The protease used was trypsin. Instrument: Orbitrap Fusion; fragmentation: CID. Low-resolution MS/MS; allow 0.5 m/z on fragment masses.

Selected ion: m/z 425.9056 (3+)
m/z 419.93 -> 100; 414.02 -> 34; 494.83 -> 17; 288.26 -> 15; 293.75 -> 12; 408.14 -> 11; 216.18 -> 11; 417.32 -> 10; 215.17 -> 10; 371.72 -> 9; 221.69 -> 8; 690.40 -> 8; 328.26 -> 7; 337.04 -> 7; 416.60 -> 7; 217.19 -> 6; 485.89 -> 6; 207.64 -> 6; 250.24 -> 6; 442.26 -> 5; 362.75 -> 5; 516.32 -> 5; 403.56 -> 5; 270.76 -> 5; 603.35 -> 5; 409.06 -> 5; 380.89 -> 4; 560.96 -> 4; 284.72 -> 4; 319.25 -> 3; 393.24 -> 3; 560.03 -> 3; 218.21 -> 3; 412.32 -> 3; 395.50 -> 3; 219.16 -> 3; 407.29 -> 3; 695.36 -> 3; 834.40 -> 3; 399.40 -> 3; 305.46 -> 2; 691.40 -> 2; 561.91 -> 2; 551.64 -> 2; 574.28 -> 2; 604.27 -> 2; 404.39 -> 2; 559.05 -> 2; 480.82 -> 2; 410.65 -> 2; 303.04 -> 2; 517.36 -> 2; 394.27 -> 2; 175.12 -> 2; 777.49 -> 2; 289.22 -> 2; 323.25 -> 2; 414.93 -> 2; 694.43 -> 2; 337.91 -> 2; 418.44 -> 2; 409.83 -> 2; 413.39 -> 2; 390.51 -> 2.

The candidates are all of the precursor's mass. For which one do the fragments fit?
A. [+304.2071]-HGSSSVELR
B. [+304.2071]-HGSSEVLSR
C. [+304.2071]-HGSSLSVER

A.

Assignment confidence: confident, 99%
Peak identities: y2 at 288.26 | y3 at 417.32 | y4 at 516.32 | y5 at 603.35 | y6 at 690.40 | y8 at 834.40 | b1 at 442.26 | b1 2+ at 221.69 | b7 2+ at 494.83 | b5-H2O 2+ at 371.72 | b3 2+ or y5-NH3 2+ at 293.75 | parent-H2O 3+ at 419.93 | y3 isotope at 418.44 | y4 isotope at 517.36 | y5 isotope at 604.27 | y6 isotope at 691.40